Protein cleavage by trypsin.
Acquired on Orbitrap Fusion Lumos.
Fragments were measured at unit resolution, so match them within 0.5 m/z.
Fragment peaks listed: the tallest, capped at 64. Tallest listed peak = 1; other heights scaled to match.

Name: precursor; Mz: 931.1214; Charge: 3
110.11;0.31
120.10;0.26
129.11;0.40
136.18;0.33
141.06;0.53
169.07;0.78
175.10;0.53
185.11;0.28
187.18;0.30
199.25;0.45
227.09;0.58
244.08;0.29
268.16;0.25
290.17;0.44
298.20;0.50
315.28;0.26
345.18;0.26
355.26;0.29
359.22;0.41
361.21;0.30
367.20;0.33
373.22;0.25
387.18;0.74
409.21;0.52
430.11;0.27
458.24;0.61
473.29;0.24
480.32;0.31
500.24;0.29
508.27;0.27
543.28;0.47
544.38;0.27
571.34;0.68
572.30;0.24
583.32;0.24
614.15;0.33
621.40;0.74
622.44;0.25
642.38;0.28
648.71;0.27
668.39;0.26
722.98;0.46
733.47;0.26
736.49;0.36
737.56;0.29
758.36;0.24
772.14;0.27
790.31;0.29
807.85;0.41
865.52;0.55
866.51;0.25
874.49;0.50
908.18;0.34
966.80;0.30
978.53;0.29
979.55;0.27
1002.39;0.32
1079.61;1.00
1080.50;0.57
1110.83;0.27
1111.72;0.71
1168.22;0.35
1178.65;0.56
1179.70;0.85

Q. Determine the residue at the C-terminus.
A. It is arginine (R).

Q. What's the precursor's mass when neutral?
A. 2790.342 Da, found by subtracting 1.00728 from the m/z and multiplying the difference by 3.

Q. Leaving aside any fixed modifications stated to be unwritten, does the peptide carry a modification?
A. Yep: carbamidomethylation on C4 and oxidation on M13.

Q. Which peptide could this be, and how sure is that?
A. APEC[Carbamidomethyl]IAFAGQHNM[Oxidation]AVVTIEDLVAYR
Certainty: firm, 99%

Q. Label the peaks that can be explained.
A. y1 (175.10) | y3 (409.21) | y4 (508.27) | y5 (621.40) | y6 (736.49) | y7 (865.52) | y8 (978.53) | y9 (1079.61) | y10 (1178.65) | y17 2+ (966.80) | y18 2+ (1002.39) | y18 3+ (668.39) | b2 (169.07) | b3 (298.20) | b4 (458.24) | b5 (571.34) | b6 (642.38) | b12 2+ (648.71) | b15 2+ (807.85) | a2 (141.06) | H immonium (110.11) | F immonium (120.10) | Y immonium (136.18) | b5 isotope (572.30) | y5 isotope (622.44) | y7 isotope (866.51) | y9 isotope (1080.50)

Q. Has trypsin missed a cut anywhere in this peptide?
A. Zero.